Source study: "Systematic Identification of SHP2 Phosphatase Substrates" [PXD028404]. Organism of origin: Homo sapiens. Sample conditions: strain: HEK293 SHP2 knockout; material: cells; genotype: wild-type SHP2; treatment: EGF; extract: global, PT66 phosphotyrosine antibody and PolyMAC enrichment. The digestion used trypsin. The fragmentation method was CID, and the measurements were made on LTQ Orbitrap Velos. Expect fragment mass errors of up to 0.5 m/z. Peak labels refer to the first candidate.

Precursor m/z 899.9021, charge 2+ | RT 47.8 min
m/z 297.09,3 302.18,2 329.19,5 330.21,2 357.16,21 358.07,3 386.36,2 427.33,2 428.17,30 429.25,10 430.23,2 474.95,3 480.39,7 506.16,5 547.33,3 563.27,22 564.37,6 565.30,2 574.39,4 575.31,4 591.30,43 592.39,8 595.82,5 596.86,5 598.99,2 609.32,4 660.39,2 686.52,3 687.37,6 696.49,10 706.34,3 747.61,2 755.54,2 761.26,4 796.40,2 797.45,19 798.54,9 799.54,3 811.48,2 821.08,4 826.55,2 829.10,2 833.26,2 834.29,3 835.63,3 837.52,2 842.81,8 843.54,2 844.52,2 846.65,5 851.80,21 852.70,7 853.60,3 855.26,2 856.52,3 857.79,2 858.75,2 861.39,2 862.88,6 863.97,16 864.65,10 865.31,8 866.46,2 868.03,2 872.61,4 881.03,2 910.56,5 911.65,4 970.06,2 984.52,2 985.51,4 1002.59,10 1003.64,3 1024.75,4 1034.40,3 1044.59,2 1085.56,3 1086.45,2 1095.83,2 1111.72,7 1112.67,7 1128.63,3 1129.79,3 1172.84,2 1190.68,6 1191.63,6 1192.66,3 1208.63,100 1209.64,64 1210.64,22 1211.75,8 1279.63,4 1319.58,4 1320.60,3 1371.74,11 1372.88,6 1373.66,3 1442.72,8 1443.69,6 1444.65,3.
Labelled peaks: y4 480.39, y5 +E 609.32, y6 +S 696.49, y7 +T 797.45, y8 +I 910.56, y11 +PSN 1208.63, y12 +Y 1371.74, y13 +A 1442.72, b2 +IY(ph) 357.16, b3 +A 428.17, b4 +Y 591.30, b8 1002.59, b11 +TSE 1319.58, b8-18 984.52, b8-17 985.51, b9-18 1085.56, a2 329.19, a4 563.27, a5 660.39, a7 861.39, b2+i 358.07, b3+i 429.25, y7+i 798.54, b8+i 1003.64, y11+i 1209.64, b11+i 1320.60, y12+i 1372.88, y13+i 1443.69
Suggested sequence: IY(ph)AYPSNITSETGFR
How sure: 99%
Formula: C78H116N19O28P | Theoretical neutral mass: 1797.7975 Da | Explained intensity: 57% | Bond coverage: 8 of 14 | Protein: Transmembrane protein 192 (TMEM192, Q8IY95) | Position in protein: 212-226 | Observed mass: 1797.790 Da